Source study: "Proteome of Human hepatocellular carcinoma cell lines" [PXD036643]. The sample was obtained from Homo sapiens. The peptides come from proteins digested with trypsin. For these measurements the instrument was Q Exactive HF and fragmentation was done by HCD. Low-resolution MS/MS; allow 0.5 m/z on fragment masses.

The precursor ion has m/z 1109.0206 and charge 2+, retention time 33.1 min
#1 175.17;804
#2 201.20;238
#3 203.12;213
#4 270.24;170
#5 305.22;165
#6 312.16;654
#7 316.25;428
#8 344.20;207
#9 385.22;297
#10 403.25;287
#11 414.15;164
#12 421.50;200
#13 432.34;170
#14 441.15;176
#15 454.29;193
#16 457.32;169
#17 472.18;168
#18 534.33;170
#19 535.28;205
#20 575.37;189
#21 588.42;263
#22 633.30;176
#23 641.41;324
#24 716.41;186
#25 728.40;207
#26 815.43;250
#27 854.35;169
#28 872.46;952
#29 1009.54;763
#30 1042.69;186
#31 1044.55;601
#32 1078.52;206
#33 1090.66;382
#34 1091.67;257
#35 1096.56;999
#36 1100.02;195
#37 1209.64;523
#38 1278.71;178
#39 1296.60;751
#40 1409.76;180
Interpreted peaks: 175.17 y1; 203.12 b2; 312.16 y2; 316.25 b3; 385.22 b4-H2O; 403.25 b4; 441.15 y3; 472.18 b5-H2O; 641.41 y5; 728.40 y6; 815.43 y7; 872.46 y8; 1009.54 y9; 1078.52 y10-H2O; 1096.56 y10; 1100.02 parent-H2O++; 1209.64 y11; 1278.71 y12-H2O; 1296.60 y12; 1409.76 y13
Top candidate: SDLSSSSGSLSLSHGSSSLEHR
Match probability: 99%
Modified residues: none; Explained intensity: 66%; Cleavages seen: 15 of 21; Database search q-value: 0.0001; From protein: Rho guanine nucleotide exchange factor 10 (ARHGEF10, O15013); Species: Homo sapiens; Precursor neutral mass: 2216.027 Da; Residues the ladder does not order: S1-D2, S5-S9, S18-L19